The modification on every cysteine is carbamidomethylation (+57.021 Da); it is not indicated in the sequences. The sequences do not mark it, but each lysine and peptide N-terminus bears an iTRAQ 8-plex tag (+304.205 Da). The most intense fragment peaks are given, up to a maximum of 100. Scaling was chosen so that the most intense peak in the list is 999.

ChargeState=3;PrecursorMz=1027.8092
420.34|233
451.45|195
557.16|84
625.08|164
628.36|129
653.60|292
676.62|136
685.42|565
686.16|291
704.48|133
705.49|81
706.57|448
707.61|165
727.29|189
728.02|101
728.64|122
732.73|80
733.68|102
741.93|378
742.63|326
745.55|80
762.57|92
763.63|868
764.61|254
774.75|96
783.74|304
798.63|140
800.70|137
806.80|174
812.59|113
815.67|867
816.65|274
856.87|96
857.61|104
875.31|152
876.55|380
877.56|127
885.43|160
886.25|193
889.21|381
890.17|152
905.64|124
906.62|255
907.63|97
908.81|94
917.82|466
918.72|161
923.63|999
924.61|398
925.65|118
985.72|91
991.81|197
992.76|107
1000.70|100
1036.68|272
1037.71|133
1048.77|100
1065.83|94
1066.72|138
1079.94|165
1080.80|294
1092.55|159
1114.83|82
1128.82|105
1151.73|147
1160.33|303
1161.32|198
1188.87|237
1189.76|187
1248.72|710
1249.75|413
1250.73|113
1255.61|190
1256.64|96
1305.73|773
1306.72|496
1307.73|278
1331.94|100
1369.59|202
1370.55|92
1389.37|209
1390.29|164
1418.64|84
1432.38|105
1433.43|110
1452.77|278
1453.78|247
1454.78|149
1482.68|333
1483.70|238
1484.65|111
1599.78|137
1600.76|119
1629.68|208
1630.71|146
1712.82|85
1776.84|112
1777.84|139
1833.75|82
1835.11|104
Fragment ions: y1 = 451.45 | y4 = 706.57 | y5 = 763.63 | y6 = 923.63 | y7 = 1036.68 | y8 = 1151.73 | y9 = 1248.72 | y9++ = 625.08 | y10 = 1305.73 | y10++ = 653.60 | y11 = 1452.77 | y11++ = 727.29 | y12 = 1599.78 | y12++ = 800.70 | y21++ = 1331.94 | b1 = 420.34 | b3 = 704.48 | b5 = 876.55 | b7 = 1092.55 | b8 = 1255.61 | b8++ = 628.36 | b9 = 1369.59 | b9++ = 685.42 | b10 = 1482.68 | b10++ = 741.93 | b11++ = 815.67 | b12 = 1776.84 | b12++ = 889.21 | b13++ = 917.82 | b17++ = 1160.33 | b18++ = 1188.87 | y5-H2O = 745.55 | b10-H2O++ = 732.73 | y4 13C = 707.61 | y5 13C = 764.61 | b5 13C = 877.56 | y6 13C = 924.61 | y7 13C = 1037.71 | y9 13C = 1249.75 | b8 13C = 1256.64 | y10 13C = 1306.72 | b9 13C = 1370.55 | y11 13C = 1453.78 | b10 13C = 1483.70 | y12 13C = 1600.76 | b12 13C = 1777.84
Putative peptide: DM[Oxidation]HGDSEYNIM[Oxidation]FGPDICGPGTK
Certainty: high, 99%
Alternative assignments: none
Elemental formula: C117[13C]14H201N33[15N]2O44S3 | Theoretical neutral mass: 3080.4139 Da | Share of listed intensity explained: 64% | Bonds covered: 16 of 21 | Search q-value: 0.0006 | Observed mass: 3080.406 Da | Order not fixed by the main ion series: M2-H3, G4-D5, S6-E7, P19-T21

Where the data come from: In terms of species, the sample is from Rattus rattus. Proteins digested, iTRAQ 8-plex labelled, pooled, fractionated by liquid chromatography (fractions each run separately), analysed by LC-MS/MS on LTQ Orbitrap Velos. The sample: material: INS-1E insulinoma cells; strain: INS-1E. Enzyme: trypsin. Which instrument and fragmentation? LTQ Orbitrap Velos and CID. MS2 resolution: low (0.5 m/z tolerance).